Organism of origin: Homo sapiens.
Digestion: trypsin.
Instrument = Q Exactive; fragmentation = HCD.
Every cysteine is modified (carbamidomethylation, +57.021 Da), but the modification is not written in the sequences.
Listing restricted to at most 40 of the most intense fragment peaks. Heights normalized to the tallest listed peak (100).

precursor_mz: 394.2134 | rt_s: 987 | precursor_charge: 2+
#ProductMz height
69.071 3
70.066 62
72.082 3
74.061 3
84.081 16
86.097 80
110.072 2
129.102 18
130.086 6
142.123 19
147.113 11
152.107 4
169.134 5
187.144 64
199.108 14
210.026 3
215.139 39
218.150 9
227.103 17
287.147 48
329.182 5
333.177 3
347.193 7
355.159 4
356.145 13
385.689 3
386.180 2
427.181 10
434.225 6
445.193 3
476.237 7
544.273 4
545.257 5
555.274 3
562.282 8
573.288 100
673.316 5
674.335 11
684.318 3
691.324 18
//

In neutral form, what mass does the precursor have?
786.412 Da, found by subtracting 1.00728 from the m/z and multiplying the difference by 2.

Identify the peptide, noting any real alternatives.
  ITPEEAK (high, 99%)

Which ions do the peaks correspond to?
y5	573.288
immonium L/I	86.097
a2	187.144
immonium P	70.066
y5²⁺	287.147
b2	215.139
y1-H2O	129.102
int. PE	227.103
immonium K-NH3	84.081
int. TP	199.108
int. PEE	356.145
y1	147.113
y6	674.335
int. PEEA	427.181
y2	218.150
y3	347.193
y4	476.237
y1-NH3	130.086
y3-H2O	329.182
immonium T	74.061
y5-H2O	555.274

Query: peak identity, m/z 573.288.
You are looking at y5 at m/z 573.288, which corresponds to the last 5 residues (PEEAK), charge 1+.